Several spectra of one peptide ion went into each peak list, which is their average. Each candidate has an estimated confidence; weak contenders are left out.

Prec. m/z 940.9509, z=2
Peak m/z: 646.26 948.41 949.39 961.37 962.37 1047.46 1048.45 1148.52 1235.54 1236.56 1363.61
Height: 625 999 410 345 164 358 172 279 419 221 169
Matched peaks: 948.41 -> y10, 646.26 -> y6 or b6, 1235.54 -> y13, 949.39 -> y10 M+1, 1047.46 -> y11, 1148.52 -> y12, 1236.56 -> y13 M+1, 1048.45 -> y11 M+1, 1363.61 -> y14
Proposed peptide: NTNSTQSTVGSSAPSISSR, very likely, 90%
Bonds covered: 5 of 18
Order not fixed by the main ion series: N1-T5, G10-R19

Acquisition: The biological material was derived from Zea mays. Fragmentation by HCD. Low-resolution MS/MS; allow 0.5 m/z on fragment masses.